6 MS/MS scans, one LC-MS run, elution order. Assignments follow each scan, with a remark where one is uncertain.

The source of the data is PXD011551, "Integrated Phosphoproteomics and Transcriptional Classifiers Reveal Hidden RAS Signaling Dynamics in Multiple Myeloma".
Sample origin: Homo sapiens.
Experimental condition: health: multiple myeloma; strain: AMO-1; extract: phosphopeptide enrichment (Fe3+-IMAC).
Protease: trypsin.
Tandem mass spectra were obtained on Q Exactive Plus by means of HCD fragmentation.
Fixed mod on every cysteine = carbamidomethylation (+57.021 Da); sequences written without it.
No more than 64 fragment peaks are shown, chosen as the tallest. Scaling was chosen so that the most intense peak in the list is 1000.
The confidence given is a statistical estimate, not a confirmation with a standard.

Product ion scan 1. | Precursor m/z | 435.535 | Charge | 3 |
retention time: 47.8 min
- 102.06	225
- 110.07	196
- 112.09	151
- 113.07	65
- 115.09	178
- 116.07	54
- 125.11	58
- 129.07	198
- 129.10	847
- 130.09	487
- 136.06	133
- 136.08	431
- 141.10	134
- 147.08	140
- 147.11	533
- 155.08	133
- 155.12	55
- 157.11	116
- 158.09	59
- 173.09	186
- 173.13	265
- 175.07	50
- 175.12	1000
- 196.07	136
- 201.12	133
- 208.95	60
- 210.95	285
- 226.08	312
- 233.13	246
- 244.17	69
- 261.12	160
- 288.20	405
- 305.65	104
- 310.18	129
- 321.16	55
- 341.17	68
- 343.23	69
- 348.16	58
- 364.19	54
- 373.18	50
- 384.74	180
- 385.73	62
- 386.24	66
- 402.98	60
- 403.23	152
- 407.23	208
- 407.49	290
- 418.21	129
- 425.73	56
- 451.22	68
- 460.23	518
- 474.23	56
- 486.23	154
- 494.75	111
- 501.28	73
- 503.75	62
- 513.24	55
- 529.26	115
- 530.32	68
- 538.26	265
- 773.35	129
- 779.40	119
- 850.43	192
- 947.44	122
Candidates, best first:
* LSSS[Phospho]ASREPYK, probability 80%
* LSS[Phospho]SASREPYK, probability 15%
Measured neutral mass: 1303.583 Da
Ion assignments for the leading candidate:
102.06 Imm-E
112.09 Imm-R-NH3
129.10 y1-H2O
130.09 y1-NH3
136.08 Imm-Y
147.08 y2-NH3++
147.11 y1
173.13 a2
201.12 b2
310.18 y2
373.18 internal SRE
407.23 y3
425.73 y7++
460.23 y8-H3PO4++
503.75 y9-H3PO4++
779.40 y6

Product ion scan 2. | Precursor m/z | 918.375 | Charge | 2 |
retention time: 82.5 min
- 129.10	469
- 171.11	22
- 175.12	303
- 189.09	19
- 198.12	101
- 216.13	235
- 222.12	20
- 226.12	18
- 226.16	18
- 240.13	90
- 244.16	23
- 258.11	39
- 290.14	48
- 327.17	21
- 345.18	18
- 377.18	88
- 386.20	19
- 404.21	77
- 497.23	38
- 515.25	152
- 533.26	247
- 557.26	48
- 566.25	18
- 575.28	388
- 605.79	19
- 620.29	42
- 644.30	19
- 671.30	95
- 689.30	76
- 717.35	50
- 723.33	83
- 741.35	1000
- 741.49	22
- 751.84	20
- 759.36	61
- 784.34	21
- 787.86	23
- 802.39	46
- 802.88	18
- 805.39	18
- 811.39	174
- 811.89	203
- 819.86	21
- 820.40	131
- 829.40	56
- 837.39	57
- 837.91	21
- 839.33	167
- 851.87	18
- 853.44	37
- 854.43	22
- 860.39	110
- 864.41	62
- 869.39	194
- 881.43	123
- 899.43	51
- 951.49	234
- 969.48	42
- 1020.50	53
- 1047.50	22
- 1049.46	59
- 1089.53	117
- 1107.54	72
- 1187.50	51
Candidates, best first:
* TSSKESS[Phospho]PIPS[Phospho]PTSDR, probability 95%
Bonds covered: 10 of 15 | Measured neutral mass: 1834.735 Da
Ion assignments:
175.12 y1
189.09 b2
198.12 internal SK-H2O
216.13 internal SK
258.11 b3-H2O
290.14 y2
327.17 internal SKE-H2O
345.18 internal SKE
377.18 y3
386.20 b4-H2O
404.21 b4
515.25 b5-H2O
533.26 b5
575.28 y5
620.29 b6
644.30 y6-H3PO4
689.30 b7-H3PO4
741.35 y7-H3PO4
839.33 y7
869.39 prec-H3PO4++
951.49 y9-H3PO4
1049.46 y9

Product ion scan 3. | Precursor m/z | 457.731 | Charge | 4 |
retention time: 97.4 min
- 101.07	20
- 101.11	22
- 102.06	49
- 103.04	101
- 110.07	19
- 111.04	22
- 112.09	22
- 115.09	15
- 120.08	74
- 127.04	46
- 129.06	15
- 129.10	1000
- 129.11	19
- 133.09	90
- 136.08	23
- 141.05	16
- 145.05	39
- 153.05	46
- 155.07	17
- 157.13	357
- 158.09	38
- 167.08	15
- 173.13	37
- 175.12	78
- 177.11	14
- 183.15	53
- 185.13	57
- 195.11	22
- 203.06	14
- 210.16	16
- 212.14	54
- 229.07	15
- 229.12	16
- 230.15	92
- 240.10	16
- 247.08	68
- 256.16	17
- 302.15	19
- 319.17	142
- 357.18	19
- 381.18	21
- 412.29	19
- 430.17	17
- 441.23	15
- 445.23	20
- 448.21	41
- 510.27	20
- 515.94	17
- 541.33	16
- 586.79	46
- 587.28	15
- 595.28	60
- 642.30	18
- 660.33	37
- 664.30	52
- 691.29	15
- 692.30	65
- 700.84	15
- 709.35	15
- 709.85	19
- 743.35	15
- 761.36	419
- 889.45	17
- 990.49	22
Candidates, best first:
* AIKVEQATKPS[Phospho]FESGR, probability 99%
Bonds covered: 8 of 15 | Measured neutral mass: 1826.895 Da
Ion assignments:
101.07 Imm-Q
101.11 Imm-K
102.06 Imm-E
112.09 Imm-R-NH3
120.08 Imm-F
129.11 Imm-R
157.13 a2
158.09 y1-NH3
175.12 y1
185.13 b2
302.15 y3-NH3
319.17 y3
357.18 internal VEQ
381.18 y7-H3PO4++
412.29 b4
430.17 y7++
445.23 y8-H3PO4++
448.21 y4
541.33 b5
595.28 y5
664.30 y6-H3PO4
709.35 y13-H3PO4++
709.85 y13-H3PO4++ isotope
761.36 y7-H3PO4
889.45 y8-H3PO4
990.49 y9-H3PO4

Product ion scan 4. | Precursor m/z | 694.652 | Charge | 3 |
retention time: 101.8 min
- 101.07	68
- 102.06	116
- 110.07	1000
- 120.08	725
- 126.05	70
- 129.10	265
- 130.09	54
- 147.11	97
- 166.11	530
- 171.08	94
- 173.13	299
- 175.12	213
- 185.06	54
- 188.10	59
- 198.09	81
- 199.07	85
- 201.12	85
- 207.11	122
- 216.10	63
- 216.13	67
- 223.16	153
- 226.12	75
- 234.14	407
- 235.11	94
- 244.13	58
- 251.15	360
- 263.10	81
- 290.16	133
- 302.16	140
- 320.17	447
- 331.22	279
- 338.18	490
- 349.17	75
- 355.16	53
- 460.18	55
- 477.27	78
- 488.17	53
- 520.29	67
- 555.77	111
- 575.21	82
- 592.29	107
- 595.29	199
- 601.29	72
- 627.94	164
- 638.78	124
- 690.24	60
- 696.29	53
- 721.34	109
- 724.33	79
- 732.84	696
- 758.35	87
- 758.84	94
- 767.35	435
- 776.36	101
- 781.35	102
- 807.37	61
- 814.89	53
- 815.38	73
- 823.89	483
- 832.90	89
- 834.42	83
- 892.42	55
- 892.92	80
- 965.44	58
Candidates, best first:
* SLHLS[Phospho]PQEQSASYQDRR, probability 90%
Bonds covered: 6 of 16 | Measured neutral mass: 2080.934 Da
Ion assignments:
101.07 Imm-Q
102.06 Imm-E
110.07 Imm-H
166.11 y2++
173.13 a2
175.12 y1
188.10 internal QS-CO
198.09 internal QS-H2O
201.12 b2
216.10 internal QS
223.16 internal LH-CO
226.12 internal PQ
251.15 internal LH
320.17 b3-H2O
331.22 y2
338.18 b3
355.16 internal PQE
520.29 b5-H3PO4
555.77 y9++
627.94 y15+++
724.33 y12-NH3++
732.84 y12++
767.35 y13-H3PO4++
807.37 y6-NH3
823.89 y14-H3PO4++
892.42 y15-H3PO4++
892.92 y15-H3PO4++ isotope
965.44 y8-NH3

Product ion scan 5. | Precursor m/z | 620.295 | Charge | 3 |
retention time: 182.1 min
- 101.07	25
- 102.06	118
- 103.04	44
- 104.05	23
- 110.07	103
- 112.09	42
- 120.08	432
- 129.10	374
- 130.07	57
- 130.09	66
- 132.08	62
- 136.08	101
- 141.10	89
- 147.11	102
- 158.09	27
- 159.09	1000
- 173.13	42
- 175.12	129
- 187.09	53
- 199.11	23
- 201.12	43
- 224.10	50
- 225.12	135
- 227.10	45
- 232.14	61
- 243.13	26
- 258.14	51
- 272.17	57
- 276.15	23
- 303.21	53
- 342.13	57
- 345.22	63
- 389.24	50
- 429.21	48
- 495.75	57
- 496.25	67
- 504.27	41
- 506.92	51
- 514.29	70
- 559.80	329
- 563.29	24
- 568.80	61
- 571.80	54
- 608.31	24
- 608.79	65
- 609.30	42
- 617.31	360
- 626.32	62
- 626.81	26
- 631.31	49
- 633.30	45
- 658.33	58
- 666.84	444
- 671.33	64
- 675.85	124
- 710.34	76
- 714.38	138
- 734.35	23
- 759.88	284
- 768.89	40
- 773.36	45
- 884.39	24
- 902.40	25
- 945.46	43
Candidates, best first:
* [Acetyl]-SLWVDKYRPCS[Phospho]LGR, probability 99%
Bonds covered: 6 of 13 | Measured neutral mass: 1857.863 Da
Ion assignments:
102.06 a1
112.09 Imm-R-NH3
136.08 Imm-Y
158.09 y1-NH3
159.09 Imm-W
175.12 y1
225.12 b2-H2O
232.14 y2
243.13 b2
345.22 y3
429.21 b3
495.75 y8-H3PO4++
496.25 y8-H3PO4++ isotope
559.80 y9-H3PO4++
563.29 internal DKYR
608.79 y9++
617.31 y10-H3PO4++
666.84 y11-H3PO4++
671.33 y6-H3PO4
759.88 y12-H3PO4++

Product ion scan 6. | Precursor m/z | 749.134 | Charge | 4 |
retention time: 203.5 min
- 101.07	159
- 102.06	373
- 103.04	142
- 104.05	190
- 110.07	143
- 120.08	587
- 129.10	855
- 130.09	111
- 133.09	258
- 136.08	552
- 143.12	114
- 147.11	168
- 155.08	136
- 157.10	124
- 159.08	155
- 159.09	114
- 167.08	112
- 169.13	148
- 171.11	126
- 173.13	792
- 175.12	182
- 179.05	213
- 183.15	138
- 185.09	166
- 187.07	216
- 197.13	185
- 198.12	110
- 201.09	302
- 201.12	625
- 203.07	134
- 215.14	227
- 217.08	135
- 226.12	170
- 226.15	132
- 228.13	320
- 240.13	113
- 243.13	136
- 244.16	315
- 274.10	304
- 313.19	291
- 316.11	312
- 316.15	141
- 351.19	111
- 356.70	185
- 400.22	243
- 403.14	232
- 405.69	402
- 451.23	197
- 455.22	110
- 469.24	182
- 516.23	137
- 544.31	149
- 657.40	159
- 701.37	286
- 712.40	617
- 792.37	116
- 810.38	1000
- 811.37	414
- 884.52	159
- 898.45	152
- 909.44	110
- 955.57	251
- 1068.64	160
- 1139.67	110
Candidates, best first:
* ISDAELEAELEKLSLSEGGLVPSSKS[Phospho]PK, probability 85%
Bonds covered: 7 of 27 | Measured neutral mass: 2992.507 Da
Ion assignments:
102.06 Imm-E
129.10 y1-H2O
130.09 y1-NH3
147.11 y1
157.10 y3-H3PO4++
173.13 a2
201.12 b2
226.15 y2-H2O
228.13 internal GGL
244.16 y2
274.10 internal SDA
313.19 y3-H3PO4
316.11 internal DAE
316.15 b3
356.70 y7-H3PO4++
400.22 internal PSSK
403.14 internal SDAE
405.69 y7++
455.22 y8++
516.23 b5
712.40 y7-H3PO4
792.37 y7-H2O
810.38 y7
909.44 y8